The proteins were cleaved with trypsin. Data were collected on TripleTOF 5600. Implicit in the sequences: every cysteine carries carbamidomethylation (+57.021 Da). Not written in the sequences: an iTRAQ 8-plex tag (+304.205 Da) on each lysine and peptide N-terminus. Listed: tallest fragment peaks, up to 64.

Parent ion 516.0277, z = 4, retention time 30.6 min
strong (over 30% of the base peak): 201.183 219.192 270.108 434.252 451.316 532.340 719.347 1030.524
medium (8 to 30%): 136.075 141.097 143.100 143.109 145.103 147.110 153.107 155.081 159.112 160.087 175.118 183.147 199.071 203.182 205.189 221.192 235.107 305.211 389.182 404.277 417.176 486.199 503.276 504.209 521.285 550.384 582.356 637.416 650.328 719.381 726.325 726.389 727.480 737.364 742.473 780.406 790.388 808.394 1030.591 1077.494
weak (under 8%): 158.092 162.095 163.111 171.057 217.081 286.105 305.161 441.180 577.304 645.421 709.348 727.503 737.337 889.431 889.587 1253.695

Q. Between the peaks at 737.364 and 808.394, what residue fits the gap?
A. That is a gap of 71.030, so it matches alanine (A) (residue mass 71.037).

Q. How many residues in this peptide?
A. Peptide length = 14 residues.

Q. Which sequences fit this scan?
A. ESESAPGDFSLSVK
Estimated confidence: near certain

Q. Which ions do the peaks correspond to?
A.
270.108: int. PGD
305.211: tag ion
417.176: int. PGDF
434.252: b_1+
451.316: y_1+
503.276: b_2-H2O+
504.209: int. PGDFS
521.285: b_2+
550.384: y_2+
637.416: y_3+
650.328: b_3+
719.347: b_4-H2O+
737.364: b_4+
780.406: a_5+
790.388: b_5-H2O+
808.394: b_5+
1077.494: b_8+
1253.695: y_9+

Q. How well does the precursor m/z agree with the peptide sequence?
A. The m/z should be 516.0295 in theory, so the error is -3.4 ppm.

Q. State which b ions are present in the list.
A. b1, b2, b3, b4, b5 and b8.

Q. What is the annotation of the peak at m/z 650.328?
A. What appears at m/z 650.328 is b_3+, namely the first 3 residues (ESE), charge 1+.